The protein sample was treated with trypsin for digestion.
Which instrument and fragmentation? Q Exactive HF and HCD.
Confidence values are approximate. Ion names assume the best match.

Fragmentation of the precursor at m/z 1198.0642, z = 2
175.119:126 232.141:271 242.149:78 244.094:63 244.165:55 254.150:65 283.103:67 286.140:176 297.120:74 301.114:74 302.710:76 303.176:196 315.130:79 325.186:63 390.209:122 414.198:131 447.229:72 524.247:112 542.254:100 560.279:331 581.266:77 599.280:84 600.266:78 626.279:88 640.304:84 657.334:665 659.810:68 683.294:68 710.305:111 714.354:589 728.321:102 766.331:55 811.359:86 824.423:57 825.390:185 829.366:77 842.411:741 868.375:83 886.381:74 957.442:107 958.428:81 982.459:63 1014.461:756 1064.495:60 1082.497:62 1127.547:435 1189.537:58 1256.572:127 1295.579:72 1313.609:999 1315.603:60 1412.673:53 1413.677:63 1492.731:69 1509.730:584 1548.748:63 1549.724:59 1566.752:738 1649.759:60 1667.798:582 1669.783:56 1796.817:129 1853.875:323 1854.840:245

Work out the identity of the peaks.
[(175.119, "y1"), (232.141, "y2"), (303.176, "y3"), (390.209, "y4"), (447.229, "y5"), (560.279, "y6"), (657.334, "y7"), (714.354, "y8"), (842.411, "y9"), (957.442, "y10"), (1014.461, "y11"), (1127.547, "y12"), (1256.572, "y13"), (1313.609, "y14"), (1412.673, "y15"), (1509.730, "y16"), (1566.752, "y17"), (1667.798, "y18"), (1796.817, "y19"), (1853.875, "y20"), (242.149, "b3"), (414.198, "b5"), (542.254, "b6"), (599.280, "b7"), (728.321, "b8"), (829.366, "b9"), (886.381, "b10"), (1082.497, "b12"), (640.304, "y7-NH3"), (825.390, "y9-NH3"), (1295.579, "y14-H2O"), (1548.748, "y17-H2O"), (1549.724, "y17-NH3"), (982.459, "y21-H2O 2+"), (524.247, "b6-H2O"), (581.266, "b7-H2O"), (710.305, "b8-H2O"), (811.359, "b9-H2O"), (868.375, "b10-H2O"), (1064.495, "b12-H2O"), (1189.537, "p-NH3 2+"), (244.094, "int(DQ)"), (254.150, "int(GPV)"), (286.140, "int(LGD)"), (297.120, "int(QGE-H2O)"), (301.114, "int(GDQ)"), (315.130, "int(QGE)"), (1413.677, "y15 iso1")]

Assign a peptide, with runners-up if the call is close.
{"GALGDQGETGPVGEIGDQGPP(ox)GSAGR": "fairly high, 90%"}